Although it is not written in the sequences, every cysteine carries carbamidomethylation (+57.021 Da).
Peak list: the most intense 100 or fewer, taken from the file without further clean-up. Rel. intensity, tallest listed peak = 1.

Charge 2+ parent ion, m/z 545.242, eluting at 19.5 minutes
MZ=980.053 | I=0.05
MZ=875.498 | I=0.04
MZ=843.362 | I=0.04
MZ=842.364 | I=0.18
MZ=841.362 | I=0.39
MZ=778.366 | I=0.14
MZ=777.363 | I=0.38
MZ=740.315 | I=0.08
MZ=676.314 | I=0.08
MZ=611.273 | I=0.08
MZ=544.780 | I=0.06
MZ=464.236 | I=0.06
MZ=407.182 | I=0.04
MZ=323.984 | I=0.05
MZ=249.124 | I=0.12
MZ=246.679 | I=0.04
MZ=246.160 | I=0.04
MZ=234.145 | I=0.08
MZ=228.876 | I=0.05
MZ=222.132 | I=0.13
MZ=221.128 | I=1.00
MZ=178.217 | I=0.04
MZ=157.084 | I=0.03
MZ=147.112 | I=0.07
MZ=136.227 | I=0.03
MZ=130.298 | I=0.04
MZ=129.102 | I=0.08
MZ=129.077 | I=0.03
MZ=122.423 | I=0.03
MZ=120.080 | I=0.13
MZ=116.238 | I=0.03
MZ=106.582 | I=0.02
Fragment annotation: 147.11 = y1, 234.15 = y2, 464.24 = y4, 611.27 = y5, 740.32 = y6, 841.36 = y7, 249.12 = b2, 129.10 = y1-H2O, 676.31 = y6-CH4SO, 777.36 = y7-CH4SO, 221.13 = a2, 120.08 = imm. F, 222.13 = a2 M+1, 778.37 = y7-CH4SO M+1, 842.36 = y7 M+1, 843.36 = y7 M+2
Sequence: TFTEM(+15.99)TESK
ID confidence: 99%
Alternatives: none
PTMs: oxidation on M5; Molecular formula: C45H72N10O19S; Calculated monoisotopic mass: 1088.4696 Da; Backbone bonds with an ion: 6 of 8; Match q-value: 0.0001; From protein: Putative tail fiber protein gp53-like C-terminal domain-containing protein (Fjoh_2057, A5FI81); Location: 256-264; Organism: Flavobacterium johnsoniae; Stretches of unproven order: T1-F2, T6-E7

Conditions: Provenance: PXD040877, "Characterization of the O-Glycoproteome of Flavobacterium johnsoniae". Source organism: Flavobacterium johnsoniae UW101. The sample was digested using trypsin. Instrument of acquisition: Orbitrap Fusion Lumos.